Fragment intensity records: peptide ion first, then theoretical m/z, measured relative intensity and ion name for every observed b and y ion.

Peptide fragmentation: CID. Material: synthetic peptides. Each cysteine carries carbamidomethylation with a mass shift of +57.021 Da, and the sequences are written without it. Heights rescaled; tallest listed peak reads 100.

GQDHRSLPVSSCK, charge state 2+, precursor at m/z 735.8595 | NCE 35
Peak: 301.114, Intensity: 1 [b3]
Peak: 307.143, Intensity: 7 [y2]
Peak: 339.168, Intensity: 1 [y6^2+]
Peak: 341.157, Intensity: 1 [b6^2+]
Peak: 394.175, Intensity: 5 [y3]
Peak: 395.710, Intensity: 1 [y7^2+]
Peak: 438.173, Intensity: 1 [b4]
Peak: 439.226, Intensity: 1 [y8^2+]
Peak: 446.225, Intensity: 1 [b8^2+]
Peak: 481.208, Intensity: 16 [y4]
Peak: 495.759, Intensity: 4 [b9^2+]
Peak: 517.277, Intensity: 1 [y9^2+]
Peak: 539.275, Intensity: 3 [b10^2+]
Peak: 580.276, Intensity: 3 [y5]
Peak: 582.791, Intensity: 4 [b11^2+]
Peak: 585.806, Intensity: 100 [y10^2+]
Peak: 594.274, Intensity: 5 [b5]
Peak: 643.320, Intensity: 5 [y11^2+]
Peak: 662.807, Intensity: 11 [b12^2+]
Peak: 677.329, Intensity: 43 [y6]
Peak: 681.306, Intensity: 9 [b6]
Peak: 707.349, Intensity: 4 [y12^2+]
Peak: 790.413, Intensity: 2 [y7]
Peak: 794.390, Intensity: 35 [b7]
Peak: 877.445, Intensity: 5 [y8]
Peak: 891.443, Intensity: 1 [b8]
Peak: 990.512, Intensity: 25 [b9]
Peak: 1033.546, Intensity: 1 [y9]
Peak: 1077.544, Intensity: 5 [b10]
Peak: 1164.576, Intensity: 3 [b11]
Peak: 1170.605, Intensity: 1 [y10]
Peak: 1285.632, Intensity: 1 [y11]
Peak: 1324.606, Intensity: 3 [b12]

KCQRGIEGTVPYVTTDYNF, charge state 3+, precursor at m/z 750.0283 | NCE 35
Peak: 209.099, Intensity: 1 [b3^2+]
Peak: 280.129, Intensity: 10 [y2]
Peak: 287.150, Intensity: 1 [b4^2+]
Peak: 289.133, Intensity: 1 [b2]
Peak: 372.203, Intensity: 2 [b6^2+]
Peak: 417.191, Intensity: 1 [b3]
Peak: 443.193, Intensity: 3 [y3]
Peak: 465.235, Intensity: 4 [b8^2+]
Peak: 515.759, Intensity: 9 [b9^2+]
Peak: 558.219, Intensity: 9 [y4]
Peak: 565.293, Intensity: 100 [b10^2+]
Peak: 573.293, Intensity: 2 [b4]
Peak: 613.819, Intensity: 6 [b11^2+]
Peak: 630.314, Intensity: 3 [b5]
Peak: 659.267, Intensity: 16 [y5]
Peak: 695.351, Intensity: 72 [b12^2+]
Peak: 743.398, Intensity: 4 [b6]
Peak: 760.315, Intensity: 11 [y6]
Peak: 795.409, Intensity: 36 [b14^2+]
Peak: 845.933, Intensity: 16 [b15^2+]
Peak: 859.383, Intensity: 8 [y7]
Peak: 872.441, Intensity: 2 [b7]
Peak: 903.446, Intensity: 56 [b16^2+]
Peak: 916.447, Intensity: 10 [y16^2+]
Peak: 929.462, Intensity: 4 [b8]
Peak: 980.476, Intensity: 3 [y17^2+]
Peak: 984.978, Intensity: 97 [b17^2+]
Peak: 1022.447, Intensity: 1 [y8]
Peak: 1030.510, Intensity: 3 [b9]
Peak: 1041.999, Intensity: 87 [b18^2+]
Peak: 1060.491, Intensity: 4 [y18^2+]
Peak: 1119.499, Intensity: 41 [y9]
Peak: 1129.578, Intensity: 4 [b10]
Peak: 1218.568, Intensity: 2 [y10]
Peak: 1226.631, Intensity: 1 [b11]
Peak: 1376.637, Intensity: 1 [y12]
Peak: 1675.785, Intensity: 1 [y15]

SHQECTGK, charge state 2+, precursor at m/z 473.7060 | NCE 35
Peak: 147.113, Intensity: 5 [y1]
Peak: 204.134, Intensity: 4 [y2]
Peak: 225.098, Intensity: 52 [b2]
Peak: 297.631, Intensity: 2 [y5^2+]
Peak: 305.182, Intensity: 3 [y3]
Peak: 353.157, Intensity: 12 [b3]
Peak: 361.661, Intensity: 1 [y6^2+]
Peak: 372.142, Intensity: 2 [b6^2+]
Peak: 400.653, Intensity: 10 [b7^2+]
Peak: 430.190, Intensity: 52 [y7^2+]
Peak: 465.213, Intensity: 100 [y4]
Peak: 482.199, Intensity: 3 [b4]
Peak: 594.255, Intensity: 25 [y5]
Peak: 642.230, Intensity: 4 [b5]
Peak: 722.314, Intensity: 73 [y6]
Peak: 743.278, Intensity: 3 [b6]
Peak: 800.299, Intensity: 6 [b7]

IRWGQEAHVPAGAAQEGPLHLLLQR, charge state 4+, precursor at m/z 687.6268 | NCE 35
Peak: 208.634, Intensity: 1 [y3^2+]
Peak: 260.501, Intensity: 1 [y6^3+]
Peak: 265.176, Intensity: 1 [y4^2+]
Peak: 270.192, Intensity: 1 [b2]
Peak: 298.196, Intensity: 1 [y7^3+]
Peak: 303.178, Intensity: 1 [y2]
Peak: 321.719, Intensity: 1 [y5^2+]
Peak: 349.554, Intensity: 1 [y9^3+]
Peak: 359.858, Intensity: 1 [b9^3+]
Peak: 390.248, Intensity: 1 [y6^2+]
Peak: 392.209, Intensity: 1 [b10^3+]
Peak: 392.568, Intensity: 1 [y10^3+]
Peak: 416.262, Intensity: 2 [y3]
Peak: 421.219, Intensity: 1 [b7^2+]
Peak: 434.895, Intensity: 1 [b12^3+]
Peak: 435.254, Intensity: 1 [y11^3+]
Peak: 456.272, Intensity: 1 [b3]
Peak: 458.574, Intensity: 1 [b13^3+]
Peak: 458.933, Intensity: 1 [y12^3+]
Peak: 482.253, Intensity: 1 [b14^3+]
Peak: 482.612, Intensity: 1 [y13^3+]
Peak: 489.749, Intensity: 42 [b8^2+]
Peak: 495.316, Intensity: 1 [y8^2+]
Peak: 513.293, Intensity: 1 [b4]
Peak: 523.827, Intensity: 5 [y9^2+]
Peak: 525.298, Intensity: 12 [y15^3+]
Peak: 529.346, Intensity: 3 [y4]
Peak: 539.283, Intensity: 25 [b9^2+]
Peak: 557.649, Intensity: 14 [y16^3+]
Peak: 587.809, Intensity: 2 [b10^2+]
Peak: 588.348, Intensity: 2 [y10^2+]
Peak: 590.672, Intensity: 3 [y17^3+]
Peak: 623.328, Intensity: 4 [b11^2+]
Peak: 636.359, Intensity: 10 [y18^3+]
Peak: 641.352, Intensity: 2 [b5]
Peak: 642.430, Intensity: 5 [y5]
Peak: 651.839, Intensity: 2 [b12^2+]
Peak: 652.378, Intensity: 3 [y11^2+]
Peak: 657.006, Intensity: 2 [b19^3+]
Peak: 660.038, Intensity: 12 [y19^3+]
Peak: 702.692, Intensity: 2 [b20^3+]
Peak: 703.052, Intensity: 2 [y20^3+]
Peak: 722.876, Intensity: 1 [b14^2+]
Peak: 723.415, Intensity: 2 [y13^2+]
Peak: 740.387, Intensity: 1 [b21^3+]
Peak: 745.738, Intensity: 1 [y21^3+]
Peak: 751.926, Intensity: 3 [y14^2+]
Peak: 764.745, Intensity: 1 [y22^3+]
Peak: 770.394, Intensity: 4 [b6]
Peak: 778.082, Intensity: 2 [b22^3+]
Peak: 779.489, Intensity: 3 [y6]
Peak: 787.444, Intensity: 5 [y15^2+]
Peak: 815.776, Intensity: 1 [b23^3+]
Peak: 826.772, Intensity: 3 [y23^3+]
Peak: 835.970, Intensity: 100 [y16^2+]
Peak: 841.432, Intensity: 8 [b7]
Peak: 851.426, Intensity: 14 [b16^2+]
Peak: 858.463, Intensity: 2 [b24^3+]
Peak: 878.805, Intensity: 1 [y24^3+]
Peak: 879.937, Intensity: 2 [b17^2+]
Peak: 885.505, Intensity: 7 [y17^2+]
Peak: 892.573, Intensity: 2 [y7]
Peak: 928.464, Intensity: 1 [b18^2+]
Peak: 954.034, Intensity: 3 [y18^2+]
Peak: 978.490, Intensity: 3 [b8]
Peak: 985.006, Intensity: 2 [b19^2+]
Peak: 989.553, Intensity: 2 [y19^2+]
Peak: 989.625, Intensity: 2 [y8]
Peak: 1046.647, Intensity: 3 [y9]
Peak: 1053.535, Intensity: 1 [b20^2+]
Peak: 1077.559, Intensity: 6 [b9]
Peak: 1118.103, Intensity: 1 [y21^2+]
Peak: 1146.614, Intensity: 1 [y22^2+]
Peak: 1166.619, Intensity: 1 [b22^2+]
Peak: 1174.612, Intensity: 1 [b10]
Peak: 1175.690, Intensity: 1 [y10]
Peak: 1223.161, Intensity: 1 [b23^2+]
Peak: 1239.654, Intensity: 1 [y23^2+]
Peak: 1245.649, Intensity: 1 [b11]
Peak: 1287.190, Intensity: 1 [b24^2+]
Peak: 1302.670, Intensity: 1 [b12]
Peak: 1303.748, Intensity: 1 [y11]
Peak: 1373.707, Intensity: 1 [b13]
Peak: 1374.785, Intensity: 1 [y12]
Peak: 1445.822, Intensity: 1 [y13]
Peak: 1573.881, Intensity: 1 [y15]

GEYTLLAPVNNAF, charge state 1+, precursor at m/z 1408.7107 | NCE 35
Peak: 451.182, Intensity: 1 [b4]
Peak: 465.209, Intensity: 2 [y4]
Peak: 564.266, Intensity: 1 [b5]
Peak: 564.278, Intensity: 1 [y5]
Peak: 661.330, Intensity: 100 [y6]
Peak: 677.350, Intensity: 2 [b6]
Peak: 732.367, Intensity: 33 [y7]
Peak: 748.388, Intensity: 9 [b7]
Peak: 845.440, Intensity: 9 [b8]
Peak: 845.452, Intensity: 9 [y8]
Peak: 944.509, Intensity: 7 [b9]
Peak: 958.536, Intensity: 5 [y9]
Peak: 1058.552, Intensity: 3 [b10]
Peak: 1059.583, Intensity: 2 [y10]
Peak: 1172.595, Intensity: 8 [b11]
Peak: 1222.647, Intensity: 2 [y11]
Peak: 1243.632, Intensity: 25 [b12]
Peak: 1351.689, Intensity: 1 [y12]

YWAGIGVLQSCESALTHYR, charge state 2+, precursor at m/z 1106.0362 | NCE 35
Peak: 338.182, Intensity: 8 [y2]
Peak: 350.150, Intensity: 4 [b2]
Peak: 421.187, Intensity: 14 [b3]
Peak: 475.241, Intensity: 25 [y3]
Peak: 478.208, Intensity: 11 [b4]
Peak: 576.289, Intensity: 55 [y4]
Peak: 591.293, Intensity: 13 [b5]
Peak: 612.277, Intensity: 2 [y10^2+]
Peak: 648.314, Intensity: 8 [b6]
Peak: 676.307, Intensity: 3 [y11^2+]
Peak: 689.373, Intensity: 24 [y5]
Peak: 732.849, Intensity: 7 [y12^2+]
Peak: 747.382, Intensity: 20 [b7]
Peak: 760.410, Intensity: 20 [y6]
Peak: 782.383, Intensity: 2 [y13^2+]
Peak: 810.894, Intensity: 31 [y14^2+]
Peak: 847.442, Intensity: 42 [y7]
Peak: 860.466, Intensity: 13 [b8]
Peak: 867.436, Intensity: 17 [y15^2+]
Peak: 895.946, Intensity: 75 [y16^2+]
Peak: 931.465, Intensity: 100 [y17^2+]
Peak: 937.449, Intensity: 2 [b17^2+]
Peak: 976.485, Intensity: 20 [y8]
Peak: 988.525, Intensity: 15 [b9]
Peak: 1018.980, Intensity: 3 [b18^2+]
Peak: 1024.505, Intensity: 18 [y18^2+]
Peak: 1075.557, Intensity: 50 [b10]
Peak: 1136.515, Intensity: 28 [y9]
Peak: 1223.547, Intensity: 79 [y10]
Peak: 1235.588, Intensity: 3 [b11]
Peak: 1351.606, Intensity: 57 [y11]
Peak: 1364.630, Intensity: 6 [b12]
Peak: 1451.662, Intensity: 4 [b13]
Peak: 1464.690, Intensity: 86 [y12]
Peak: 1522.699, Intensity: 3 [b14]
Peak: 1563.758, Intensity: 12 [y13]
Peak: 1620.780, Intensity: 59 [y14]
Peak: 1635.784, Intensity: 7 [b15]
Peak: 1733.864, Intensity: 2 [y15]
Peak: 1736.831, Intensity: 6 [b16]
Peak: 1790.885, Intensity: 5 [y16]
Peak: 1861.922, Intensity: 4 [y17]
Peak: 1873.890, Intensity: 6 [b17]

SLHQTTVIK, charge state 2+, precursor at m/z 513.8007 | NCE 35
Peak: 147.113, Intensity: 1 [y1]
Peak: 201.123, Intensity: 2 [b2]
Peak: 260.197, Intensity: 3 [y2]
Peak: 281.184, Intensity: 1 [y5^2+]
Peak: 284.148, Intensity: 1 [b5^2+]
Peak: 338.182, Intensity: 6 [b3]
Peak: 345.213, Intensity: 1 [y6^2+]
Peak: 359.265, Intensity: 3 [y3]
Peak: 384.206, Intensity: 1 [b7^2+]
Peak: 413.743, Intensity: 100 [y7^2+]
Peak: 440.748, Intensity: 2 [b8^2+]
Peak: 460.313, Intensity: 3 [y4]
Peak: 466.241, Intensity: 2 [b4]
Peak: 470.285, Intensity: 5 [y8^2+]
Peak: 561.361, Intensity: 5 [y5]
Peak: 567.289, Intensity: 1 [b5]
Peak: 668.336, Intensity: 2 [b6]
Peak: 689.419, Intensity: 17 [y6]
Peak: 767.405, Intensity: 3 [b7]
Peak: 826.478, Intensity: 11 [y7]
Peak: 880.489, Intensity: 8 [b8]

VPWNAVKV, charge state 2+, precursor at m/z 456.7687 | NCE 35
Peak: 197.128, Intensity: 3 [b2]
Peak: 208.647, Intensity: 1 [y4^2+]
Peak: 246.181, Intensity: 6 [y2]
Peak: 345.250, Intensity: 1 [y3]
Peak: 358.708, Intensity: 5 [y6^2+]
Peak: 383.208, Intensity: 2 [b3]
Peak: 398.229, Intensity: 6 [b7^2+]
Peak: 407.235, Intensity: 100 [y7^2+]
Peak: 416.287, Intensity: 2 [y4]
Peak: 497.251, Intensity: 1 [b4]
Peak: 530.330, Intensity: 4 [y5]
Peak: 568.288, Intensity: 4 [b5]
Peak: 667.356, Intensity: 13 [b6]
Peak: 716.409, Intensity: 14 [y6]
Peak: 795.451, Intensity: 5 [b7]
Peak: 813.462, Intensity: 8 [y7]

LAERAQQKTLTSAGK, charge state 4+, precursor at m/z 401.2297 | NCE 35
Peak: 138.089, Intensity: 1 [y3^2+]
Peak: 147.113, Intensity: 1 [y1]
Peak: 181.605, Intensity: 1 [y4^2+]
Peak: 185.128, Intensity: 6 [b2]
Peak: 204.134, Intensity: 1 [y2]
Peak: 232.129, Intensity: 1 [y5^2+]
Peak: 235.640, Intensity: 1 [b4^2+]
Peak: 269.164, Intensity: 1 [y8^3+]
Peak: 271.158, Intensity: 1 [b5^2+]
Peak: 275.171, Intensity: 1 [y3]
Peak: 288.671, Intensity: 1 [y6^2+]
Peak: 309.179, Intensity: 1 [b8^3+]
Peak: 311.850, Intensity: 1 [y9^3+]
Peak: 314.171, Intensity: 1 [b3]
Peak: 335.188, Intensity: 1 [b6^2+]
Peak: 339.195, Intensity: 1 [y7^2+]
Peak: 342.861, Intensity: 1 [b9^3+]
Peak: 354.536, Intensity: 1 [y10^3+]
Peak: 362.203, Intensity: 4 [y4]
Peak: 378.216, Intensity: 1 [y11^3+]
Peak: 380.556, Intensity: 1 [b10^3+]
Peak: 403.243, Intensity: 1 [y8^2+]
Peak: 414.238, Intensity: 1 [b11^3+]
Peak: 430.249, Intensity: 3 [y12^3+]
Peak: 443.249, Intensity: 1 [b12^3+]
Peak: 463.251, Intensity: 4 [y5]
Peak: 463.264, Intensity: 4 [b8^2+]
Peak: 467.272, Intensity: 17 [y9^2+]
Peak: 470.272, Intensity: 1 [b4]
Peak: 473.263, Intensity: 96 [y13^3+]
Peak: 485.935, Intensity: 1 [b14^3+]
Peak: 496.942, Intensity: 100 [y14^3+]
Peak: 513.788, Intensity: 1 [b9^2+]
Peak: 531.301, Intensity: 1 [y10^2+]
Peak: 541.309, Intensity: 1 [b5]
Peak: 566.820, Intensity: 1 [y11^2+]
Peak: 570.330, Intensity: 1 [b10^2+]
Peak: 576.335, Intensity: 1 [y6]
Peak: 620.854, Intensity: 1 [b11^2+]
Peak: 664.370, Intensity: 1 [b12^2+]
Peak: 669.368, Intensity: 1 [b6]
Peak: 677.383, Intensity: 1 [y7]
Peak: 699.889, Intensity: 1 [b13^2+]
Peak: 709.392, Intensity: 1 [y13^2+]
Peak: 797.426, Intensity: 1 [b7]
Peak: 805.478, Intensity: 1 [y8]
Peak: 933.536, Intensity: 1 [y9]

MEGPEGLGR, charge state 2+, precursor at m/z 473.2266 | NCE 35
Peak: 175.119, Intensity: 1 [y1]
Peak: 232.140, Intensity: 8 [y2]
Peak: 261.090, Intensity: 31 [b2]
Peak: 266.148, Intensity: 1 [y5^2+]
Peak: 314.674, Intensity: 3 [y6^2+]
Peak: 318.112, Intensity: 8 [b3]
Peak: 343.185, Intensity: 16 [y7^2+]
Peak: 345.224, Intensity: 2 [y3]
Peak: 402.246, Intensity: 10 [y4]
Peak: 407.706, Intensity: 4 [y8^2+]
Peak: 415.165, Intensity: 1 [b4]
Peak: 531.289, Intensity: 2 [y5]
Peak: 544.207, Intensity: 3 [b5]
Peak: 601.229, Intensity: 1 [b6]
Peak: 628.341, Intensity: 13 [y6]
Peak: 685.363, Intensity: 100 [y7]
Peak: 714.313, Intensity: 4 [b7]
Peak: 771.334, Intensity: 1 [b8]
Peak: 814.405, Intensity: 12 [y8]

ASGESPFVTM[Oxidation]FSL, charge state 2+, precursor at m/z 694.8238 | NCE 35
Peak: 216.098, Intensity: 1 [b3]
Peak: 219.134, Intensity: 3 [y2]
Peak: 345.140, Intensity: 9 [b4]
Peak: 366.202, Intensity: 4 [y3]
Peak: 432.173, Intensity: 20 [b5]
Peak: 513.238, Intensity: 10 [y4]
Peak: 529.225, Intensity: 2 [b6]
Peak: 614.285, Intensity: 100 [y5]
Peak: 676.294, Intensity: 25 [b7]
Peak: 713.354, Intensity: 9 [y6]
Peak: 775.362, Intensity: 92 [b8]
Peak: 860.422, Intensity: 2 [y7]
Peak: 876.410, Intensity: 11 [b9]
Peak: 957.475, Intensity: 60 [y8]
Peak: 1023.445, Intensity: 10 [b10]
Peak: 1044.507, Intensity: 23 [y9]
Peak: 1170.514, Intensity: 12 [b11]
Peak: 1173.550, Intensity: 1 [y10]
Peak: 1230.571, Intensity: 1 [y11]
Peak: 1257.546, Intensity: 6 [b12]

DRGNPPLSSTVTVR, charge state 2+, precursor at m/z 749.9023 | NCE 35
Peak: 272.135, Intensity: 2 [b2]
Peak: 274.187, Intensity: 1 [y2]
Peak: 329.157, Intensity: 1 [b3]
Peak: 375.211, Intensity: 2 [y7^2+]
Peak: 375.235, Intensity: 2 [y3]
Peak: 375.698, Intensity: 2 [b7^2+]
Peak: 419.214, Intensity: 1 [b8^2+]
Peak: 443.200, Intensity: 8 [b4]
Peak: 462.730, Intensity: 1 [b9^2+]
Peak: 474.303, Intensity: 1 [y4]
Peak: 480.280, Intensity: 2 [y9^2+]
Peak: 513.254, Intensity: 1 [b10^2+]
Peak: 528.806, Intensity: 15 [y10^2+]
Peak: 540.253, Intensity: 1 [b5]
Peak: 562.788, Intensity: 1 [b11^2+]
Peak: 575.351, Intensity: 3 [y5]
Peak: 585.828, Intensity: 1 [y11^2+]
Peak: 613.312, Intensity: 1 [b12^2+]
Peak: 614.338, Intensity: 1 [y12^2+]
Peak: 637.305, Intensity: 1 [b6]
Peak: 662.383, Intensity: 4 [y6]
Peak: 662.846, Intensity: 4 [b13^2+]
Peak: 692.389, Intensity: 100 [y13^2+]
Peak: 750.389, Intensity: 1 [b7]
Peak: 837.421, Intensity: 2 [b8]
Peak: 862.499, Intensity: 2 [y8]
Peak: 924.453, Intensity: 1 [b9]
Peak: 959.552, Intensity: 8 [y9]
Peak: 1025.501, Intensity: 2 [b10]
Peak: 1056.605, Intensity: 21 [y10]
Peak: 1124.569, Intensity: 3 [b11]
Peak: 1170.648, Intensity: 2 [y11]
Peak: 1225.617, Intensity: 2 [b12]
Peak: 1227.669, Intensity: 9 [y12]
Peak: 1324.686, Intensity: 5 [b13]

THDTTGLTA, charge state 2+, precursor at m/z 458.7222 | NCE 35
Peak: 191.103, Intensity: 25 [y2]
Peak: 228.098, Intensity: 1 [b4^2+]
Peak: 239.114, Intensity: 1 [b2]
Peak: 304.187, Intensity: 1 [y3]
Peak: 354.141, Intensity: 1 [b3]
Peak: 361.208, Intensity: 1 [y4]
Peak: 363.674, Intensity: 1 [b7^2+]
Peak: 414.198, Intensity: 100 [b8^2+]
Peak: 556.236, Intensity: 2 [b5]
Peak: 563.304, Intensity: 1 [y6]
Peak: 613.258, Intensity: 2 [b6]
Peak: 678.330, Intensity: 1 [y7]
Peak: 726.342, Intensity: 52 [b7]
Peak: 827.389, Intensity: 4 [b8]

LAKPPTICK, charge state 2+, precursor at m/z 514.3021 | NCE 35
Peak: 147.113, Intensity: 1 [y1]
Peak: 185.128, Intensity: 1 [b2]
Peak: 261.141, Intensity: 1 [y4^2+]
Peak: 304.692, Intensity: 1 [b6^2+]
Peak: 307.143, Intensity: 2 [y2]
Peak: 309.668, Intensity: 1 [y5^2+]
Peak: 313.223, Intensity: 3 [b3]
Peak: 358.194, Intensity: 3 [y6^2+]
Peak: 361.234, Intensity: 1 [b7^2+]
Peak: 410.276, Intensity: 2 [b4]
Peak: 420.228, Intensity: 1 [y3]
Peak: 422.241, Intensity: 33 [y7^2+]
Peak: 441.249, Intensity: 1 [b8^2+]
Peak: 457.760, Intensity: 5 [y8^2+]
Peak: 521.275, Intensity: 1 [y4]
Peak: 608.377, Intensity: 1 [b6]
Peak: 618.328, Intensity: 6 [y5]
Peak: 715.381, Intensity: 100 [y6]
Peak: 721.461, Intensity: 2 [b7]
Peak: 843.476, Intensity: 5 [y7]
Peak: 881.491, Intensity: 4 [b8]
Peak: 914.513, Intensity: 1 [y8]